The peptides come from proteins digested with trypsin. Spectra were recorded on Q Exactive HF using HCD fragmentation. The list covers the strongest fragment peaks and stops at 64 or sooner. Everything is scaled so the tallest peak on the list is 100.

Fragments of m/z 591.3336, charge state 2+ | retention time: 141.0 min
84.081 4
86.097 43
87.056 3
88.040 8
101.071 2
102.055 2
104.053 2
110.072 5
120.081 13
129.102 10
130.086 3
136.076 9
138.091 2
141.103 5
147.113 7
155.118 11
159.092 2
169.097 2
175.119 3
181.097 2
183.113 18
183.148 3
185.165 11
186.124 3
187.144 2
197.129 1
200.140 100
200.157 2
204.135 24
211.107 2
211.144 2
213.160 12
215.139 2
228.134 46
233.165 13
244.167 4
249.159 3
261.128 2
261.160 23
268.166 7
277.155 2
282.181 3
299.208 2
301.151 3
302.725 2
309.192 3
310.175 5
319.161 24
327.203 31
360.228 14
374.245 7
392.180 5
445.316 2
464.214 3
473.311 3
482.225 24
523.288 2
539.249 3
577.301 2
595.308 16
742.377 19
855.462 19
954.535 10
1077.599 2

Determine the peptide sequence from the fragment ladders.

In neutral form, the 2+ precursor at m/z 591.3336 has a mass of 1180.653 Da.

y ions: C-terminus first, starting mass water plus a proton (19.018):
y1 147.113: +128.095 = K
y2 204.135: +57.022 = G
y3 319.161: +115.026 = D
y4 482.225: +163.064 = Y
y5 595.308: +113.083 = L/I
y6 742.377: +147.069 = F
y7 855.462: +113.085 = L/I
y8 954.535: +99.073 = V
MH+ minus the last y ion: 227.12 = possibly A + R, or L/I + N, or Q + V

For the b series, read from the N-terminus and start from a proton (1.007):
b2 228.134: +227.127 = possibly A + R, or L/I + N, or Q + V
b3 327.203: +99.069 = V

So far the sequence reads [gap 227.127]VLFLYDGK, with masses in place of the unread parts. I and L are not distinguished.

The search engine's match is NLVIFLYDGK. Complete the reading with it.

227.127 = NL (calculated 227.127)
Calculated mass 1180.649 Da; observed 1180.653 Da.

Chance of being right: 99%
Marked peaks: 84.08 = imm(K-NH3); 86.10 = imm(L/I); 87.06 = a1; 88.04 = imm(D); 120.08 = imm(F); 129.10 = y1-H2O; 130.09 = y1-NH3; 136.08 = imm(Y); 147.11 = y1; 185.17 = internal LV-CO; 186.12 = y2-H2O; 200.14 = a2; 204.14 = y2; 211.11 = b2-NH3; 213.16 = internal LV; 228.13 = b2; 233.17 = internal IF-CO; 249.16 = internal LY-CO; 261.16 = internal IF; 277.16 = internal LY; 299.21 = a3; 301.15 = y3-H2O; 309.19 = b3-H2O; 310.18 = b3-NH3; 319.16 = y3; 327.20 = b3; 360.23 = internal VIF; 374.25 = internal IFL; 392.18 = internal LYD; 464.21 = y4-H2O; 473.31 = internal LVIF; 482.23 = y4; 539.25 = internal FLYD; 577.30 = y5-H2O; 595.31 = y5; 742.38 = y6; 855.46 = y7; 954.54 = y8